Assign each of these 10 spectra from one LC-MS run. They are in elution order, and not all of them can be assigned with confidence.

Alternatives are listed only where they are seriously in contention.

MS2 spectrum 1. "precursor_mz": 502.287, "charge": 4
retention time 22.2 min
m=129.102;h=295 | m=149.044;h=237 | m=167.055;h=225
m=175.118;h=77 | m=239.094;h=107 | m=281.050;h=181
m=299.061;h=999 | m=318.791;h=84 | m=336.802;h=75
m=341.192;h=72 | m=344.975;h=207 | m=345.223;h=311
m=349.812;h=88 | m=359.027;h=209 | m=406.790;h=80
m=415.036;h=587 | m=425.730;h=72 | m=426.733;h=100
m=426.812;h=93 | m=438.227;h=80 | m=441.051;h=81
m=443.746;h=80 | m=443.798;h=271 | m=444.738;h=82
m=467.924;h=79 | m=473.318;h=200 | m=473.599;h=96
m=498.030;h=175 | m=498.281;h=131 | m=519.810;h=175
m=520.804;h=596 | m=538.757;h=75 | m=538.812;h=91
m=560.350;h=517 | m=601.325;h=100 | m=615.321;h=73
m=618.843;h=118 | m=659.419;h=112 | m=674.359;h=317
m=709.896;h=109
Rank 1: SNRYERLKATQVSKGIR, probability 90%
Modified residues: none
Chemical formula: C85H148N30O26
Backbone bonds with an ion: 5 of 16
Organism: Homo sapiens
Measured neutral mass: 2005.119 Da
Identified fragments:
175.118: y1
345.223: y3
473.318: y4
498.030: precursor-NH3⁴⁺
498.281: precursor-NH3⁴⁺+i
560.350: y5
601.325: b10-H2O²⁺
659.419: y6
674.359: b11²⁺

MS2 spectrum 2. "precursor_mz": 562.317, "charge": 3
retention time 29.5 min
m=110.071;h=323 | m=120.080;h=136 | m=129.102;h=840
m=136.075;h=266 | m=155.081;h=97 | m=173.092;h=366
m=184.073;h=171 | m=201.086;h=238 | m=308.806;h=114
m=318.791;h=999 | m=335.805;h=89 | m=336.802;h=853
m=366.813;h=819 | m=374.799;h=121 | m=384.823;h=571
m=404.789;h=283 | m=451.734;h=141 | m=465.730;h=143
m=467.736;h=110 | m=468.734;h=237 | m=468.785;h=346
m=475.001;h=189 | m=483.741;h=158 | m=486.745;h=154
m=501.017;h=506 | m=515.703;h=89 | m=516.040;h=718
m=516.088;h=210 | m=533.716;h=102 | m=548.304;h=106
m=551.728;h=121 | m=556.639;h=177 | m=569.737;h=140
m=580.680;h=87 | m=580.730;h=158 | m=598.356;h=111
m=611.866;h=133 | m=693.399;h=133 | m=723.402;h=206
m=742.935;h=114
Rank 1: AEVYHNLKNVIKEK, probability 60%
Measured neutral mass: 1683.929 Da
Identified fragments:
110.071: Imm-H
129.102: y1-H2O
136.075: Imm-Y
173.092: a2
201.086: b2
556.639: precursor-NH3³⁺
611.866: y10²⁺
693.399: y11²⁺
742.935: y12²⁺

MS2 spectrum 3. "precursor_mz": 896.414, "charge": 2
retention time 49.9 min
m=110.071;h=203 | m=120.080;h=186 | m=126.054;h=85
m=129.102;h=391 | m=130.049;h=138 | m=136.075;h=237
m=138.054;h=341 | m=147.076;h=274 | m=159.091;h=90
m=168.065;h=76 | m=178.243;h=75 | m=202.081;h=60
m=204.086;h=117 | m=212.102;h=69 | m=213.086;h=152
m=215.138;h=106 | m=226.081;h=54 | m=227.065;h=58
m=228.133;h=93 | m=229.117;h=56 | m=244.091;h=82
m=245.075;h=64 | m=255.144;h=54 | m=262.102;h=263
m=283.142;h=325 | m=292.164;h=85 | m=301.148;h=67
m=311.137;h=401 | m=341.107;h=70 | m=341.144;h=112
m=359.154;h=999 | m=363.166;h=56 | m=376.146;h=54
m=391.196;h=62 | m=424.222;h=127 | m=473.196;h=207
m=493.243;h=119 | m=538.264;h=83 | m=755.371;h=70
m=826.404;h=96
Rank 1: GGSVYKYASFQVENDQ, probability 90%
Modified residues: none
Chemical formula: C79H114N20O28
Backbone bonds with an ion: 7 of 15
Organism: Homo sapiens
Measured neutral mass: 1790.813 Da
Identified fragments:
120.080: Imm-F
130.049: y1-NH3
136.075: Imm-Y
147.076: y1
202.081: b3
244.091: y2-H2O
245.075: y2-NH3
262.102: y2
283.142: b4-H2O
301.148: b4
363.166: internal SFQ
376.146: y3
755.371: b7
826.404: b8

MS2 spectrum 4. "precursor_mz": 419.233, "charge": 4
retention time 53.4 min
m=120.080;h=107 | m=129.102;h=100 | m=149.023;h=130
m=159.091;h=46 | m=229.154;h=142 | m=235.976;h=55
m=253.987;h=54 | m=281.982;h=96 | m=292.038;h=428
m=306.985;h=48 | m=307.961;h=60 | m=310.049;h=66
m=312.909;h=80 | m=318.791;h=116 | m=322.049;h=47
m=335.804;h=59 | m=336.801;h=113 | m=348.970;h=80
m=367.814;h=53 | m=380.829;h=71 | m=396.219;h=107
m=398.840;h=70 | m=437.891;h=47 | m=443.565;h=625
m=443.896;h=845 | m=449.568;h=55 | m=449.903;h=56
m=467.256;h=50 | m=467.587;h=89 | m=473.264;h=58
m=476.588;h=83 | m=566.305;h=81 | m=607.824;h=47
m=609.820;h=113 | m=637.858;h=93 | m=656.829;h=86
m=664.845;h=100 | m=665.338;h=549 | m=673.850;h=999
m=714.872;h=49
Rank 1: QSWRKERFLDVPL, probability 60%
Measured neutral mass: 1672.903 Da
Identified fragments:
120.080: Imm-F
159.091: Imm-W
229.154: y2
449.568: b10³⁺
449.903: b10³⁺+i
607.824: b9-NH3²⁺
664.845: b10-H2O²⁺
665.338: b10-NH3²⁺
673.850: b10²⁺
714.872: b11-NH3²⁺

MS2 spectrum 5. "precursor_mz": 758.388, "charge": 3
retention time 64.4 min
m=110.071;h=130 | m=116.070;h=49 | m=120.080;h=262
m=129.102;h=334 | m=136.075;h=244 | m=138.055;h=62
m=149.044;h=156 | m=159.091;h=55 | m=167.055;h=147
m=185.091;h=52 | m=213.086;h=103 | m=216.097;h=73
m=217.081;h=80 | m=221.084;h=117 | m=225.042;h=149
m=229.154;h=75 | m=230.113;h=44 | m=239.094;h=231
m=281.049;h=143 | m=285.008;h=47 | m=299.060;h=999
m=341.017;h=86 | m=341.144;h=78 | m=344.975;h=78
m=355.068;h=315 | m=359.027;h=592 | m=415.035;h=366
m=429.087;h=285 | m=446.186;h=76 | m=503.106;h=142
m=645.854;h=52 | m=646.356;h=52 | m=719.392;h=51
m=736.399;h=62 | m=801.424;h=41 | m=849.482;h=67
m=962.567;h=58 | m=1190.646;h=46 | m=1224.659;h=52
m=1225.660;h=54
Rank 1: IKEEHVIIQAEFYLNPDQS, probability 90%
Modified residues: none
Chemical formula: C103H157N25O33
Backbone bonds with an ion: 6 of 18
Organism: Homo sapiens
Measured neutral mass: 2272.142 Da
Identified fragments:
110.071: Imm-H
120.080: Imm-F
136.075: Imm-Y
216.097: y2-H2O
217.081: y2-NH3
446.186: y4
645.854: b11²⁺
646.356: b11²⁺+i
719.392: b12²⁺
736.399: b6
849.482: b7
962.567: b8

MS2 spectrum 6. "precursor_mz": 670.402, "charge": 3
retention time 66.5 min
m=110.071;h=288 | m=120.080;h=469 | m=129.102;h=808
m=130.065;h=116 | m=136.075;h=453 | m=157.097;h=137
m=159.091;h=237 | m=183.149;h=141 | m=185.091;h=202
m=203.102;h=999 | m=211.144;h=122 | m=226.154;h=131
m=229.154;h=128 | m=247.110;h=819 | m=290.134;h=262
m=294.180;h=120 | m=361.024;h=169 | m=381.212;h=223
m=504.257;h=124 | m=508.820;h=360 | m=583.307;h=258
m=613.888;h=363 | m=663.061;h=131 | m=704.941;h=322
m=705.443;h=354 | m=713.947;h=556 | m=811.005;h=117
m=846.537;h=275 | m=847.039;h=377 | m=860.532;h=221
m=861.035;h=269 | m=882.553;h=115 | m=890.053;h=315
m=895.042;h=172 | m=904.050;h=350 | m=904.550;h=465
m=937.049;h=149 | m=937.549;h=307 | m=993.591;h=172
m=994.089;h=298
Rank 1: RPRPTPVLVPLISPPVSPS, probability 90%
Modified residues: none
Chemical formula: C93H157N25O24
Backbone bonds with an ion: 6 of 18
Organism: Homo sapiens
Measured neutral mass: 2008.184 Da
Identified fragments:
185.091: y2-H2O
203.102: y2
290.134: y3
294.180: internal PPV
381.212: internal SPPV
508.820: b9²⁺
583.307: y6
613.888: b11²⁺
704.941: b13-H2O²⁺
705.443: b13-H2O²⁺+i
713.947: b13²⁺
811.005: b15²⁺
860.532: b16²⁺
861.035: b16²⁺+i
895.042: b17-H2O²⁺
904.050: b17²⁺
904.550: b17²⁺+i

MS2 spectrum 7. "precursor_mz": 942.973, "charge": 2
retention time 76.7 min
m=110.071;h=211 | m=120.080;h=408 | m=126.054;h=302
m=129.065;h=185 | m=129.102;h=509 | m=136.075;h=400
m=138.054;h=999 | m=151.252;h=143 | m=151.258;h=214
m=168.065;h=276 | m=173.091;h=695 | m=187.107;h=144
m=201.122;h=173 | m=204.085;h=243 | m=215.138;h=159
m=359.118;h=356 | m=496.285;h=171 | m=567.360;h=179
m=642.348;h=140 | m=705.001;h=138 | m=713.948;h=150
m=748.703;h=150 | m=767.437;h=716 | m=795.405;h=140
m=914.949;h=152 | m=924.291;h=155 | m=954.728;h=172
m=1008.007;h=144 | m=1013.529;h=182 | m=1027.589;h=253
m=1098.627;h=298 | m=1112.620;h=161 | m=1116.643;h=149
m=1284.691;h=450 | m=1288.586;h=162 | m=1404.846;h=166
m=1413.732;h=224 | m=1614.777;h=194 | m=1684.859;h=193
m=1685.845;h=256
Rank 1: GADDLEGEAFLPLREVPG, probability 90%
Modified residues: none
Chemical formula: C83H129N21O29
Backbone bonds with an ion: 8 of 17
Organism: Homo sapiens
Measured neutral mass: 1883.931 Da
Identified fragments:
120.080: Imm-F
129.065: b2
173.091: y2
359.118: b4
496.285: internal PLRE
767.437: y7
1027.589: y9
1098.627: y10
1284.691: y12
1413.732: y13

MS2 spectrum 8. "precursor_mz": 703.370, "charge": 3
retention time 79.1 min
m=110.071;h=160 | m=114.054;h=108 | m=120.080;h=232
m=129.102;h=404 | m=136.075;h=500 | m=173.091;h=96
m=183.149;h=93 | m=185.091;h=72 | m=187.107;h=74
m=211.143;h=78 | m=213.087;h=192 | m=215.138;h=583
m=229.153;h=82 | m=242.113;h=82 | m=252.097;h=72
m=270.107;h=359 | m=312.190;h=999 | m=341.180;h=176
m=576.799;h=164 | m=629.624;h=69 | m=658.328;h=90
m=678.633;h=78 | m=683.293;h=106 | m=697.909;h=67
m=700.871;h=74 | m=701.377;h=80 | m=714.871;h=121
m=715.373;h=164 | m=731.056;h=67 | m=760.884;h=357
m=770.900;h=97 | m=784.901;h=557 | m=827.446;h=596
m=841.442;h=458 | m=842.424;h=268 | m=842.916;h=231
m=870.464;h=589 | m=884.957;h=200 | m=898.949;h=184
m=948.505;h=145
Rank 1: DPGVPAYRFVRFDYIPPV, probability 90%
Modified residues: none
Chemical formula: C102H146N24O25
Backbone bonds with an ion: 7 of 17
Organism: Homo sapiens
Measured neutral mass: 2107.088 Da
Identified fragments:
120.080: Imm-F
136.075: Imm-Y
183.149: internal IP-CO
185.091: a2
211.143: internal IP
213.087: b2
215.138: y2
242.113: a3
252.097: b3-H2O
270.107: b3
312.190: y3
760.884: b13²⁺
842.424: b14²⁺
870.464: y14²⁺
898.949: b15²⁺
948.505: y16²⁺

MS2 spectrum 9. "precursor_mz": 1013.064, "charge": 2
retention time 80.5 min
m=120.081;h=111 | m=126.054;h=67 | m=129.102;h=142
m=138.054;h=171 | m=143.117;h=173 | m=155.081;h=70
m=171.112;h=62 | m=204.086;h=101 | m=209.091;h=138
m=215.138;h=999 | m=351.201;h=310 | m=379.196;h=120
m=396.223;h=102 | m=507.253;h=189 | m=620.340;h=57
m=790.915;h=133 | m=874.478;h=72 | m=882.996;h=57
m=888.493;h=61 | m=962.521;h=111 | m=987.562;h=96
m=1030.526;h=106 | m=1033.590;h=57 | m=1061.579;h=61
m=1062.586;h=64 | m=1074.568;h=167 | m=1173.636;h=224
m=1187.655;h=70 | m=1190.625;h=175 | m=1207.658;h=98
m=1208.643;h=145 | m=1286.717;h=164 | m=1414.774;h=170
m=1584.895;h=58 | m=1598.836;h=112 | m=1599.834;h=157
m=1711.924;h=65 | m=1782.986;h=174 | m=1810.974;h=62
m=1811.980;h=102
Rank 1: EPGLQIWRVEKFDLVPV, probability 90%
Modified residues: none
Chemical formula: C96H149N23O25
Backbone bonds with an ion: 4 of 16
Measured neutral mass: 2024.113 Da
Identified fragments:
120.081: Imm-F
143.117: internal GL-CO
155.081: internal PG
171.112: internal GL
209.091: b2-H2O
215.138: y2
379.196: b4-H2O
396.223: internal PGLQ
507.253: b5-H2O
620.340: b6-H2O
790.915: b13-H2O²⁺
962.521: b8-H2O
1061.579: b9-H2O
1062.586: b9-NH3
1190.625: b10-H2O
1208.643: b10
1598.836: b13
1599.834: b13+i
1711.924: b14
1782.986: a15
1810.974: b15
1811.980: b15+i

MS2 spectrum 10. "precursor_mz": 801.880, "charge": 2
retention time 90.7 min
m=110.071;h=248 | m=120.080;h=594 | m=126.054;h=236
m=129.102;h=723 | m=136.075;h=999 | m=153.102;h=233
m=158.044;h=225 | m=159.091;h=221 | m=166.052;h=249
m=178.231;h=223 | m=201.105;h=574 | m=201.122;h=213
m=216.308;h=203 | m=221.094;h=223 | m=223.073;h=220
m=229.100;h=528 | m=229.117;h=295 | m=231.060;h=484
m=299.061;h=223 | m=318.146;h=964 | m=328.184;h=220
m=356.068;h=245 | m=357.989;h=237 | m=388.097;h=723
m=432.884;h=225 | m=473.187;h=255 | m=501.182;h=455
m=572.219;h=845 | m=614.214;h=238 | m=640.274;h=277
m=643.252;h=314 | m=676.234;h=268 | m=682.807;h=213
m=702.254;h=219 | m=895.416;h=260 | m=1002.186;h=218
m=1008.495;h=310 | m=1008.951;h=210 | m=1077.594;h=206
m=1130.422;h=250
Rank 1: LDVFQYELYNPMA, probability 99%
Modified residues: none
Chemical formula: C75H107N15O22S
Backbone bonds with an ion: 6 of 12
Organism: Homo sapiens
Measured neutral mass: 1601.745 Da
Identified fragments:
120.080: Imm-F
136.075: Imm-Y
201.122: a2
221.094: y2
229.117: b2
318.146: y3
328.184: b3
895.416: b7
1008.495: b8

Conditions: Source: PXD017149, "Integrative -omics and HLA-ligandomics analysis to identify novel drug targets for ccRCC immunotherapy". The sample was taken from Homo sapiens. Recorded for this sample: material: tumor tissue; clinical group: clear cell renal cell carcinoma; extract: HLA class II peptides (Tü39 and L243 immunoprecipitation). No protease was used to prepare these peptides. How were the spectra acquired? On LTQ Orbitrap, using HCD.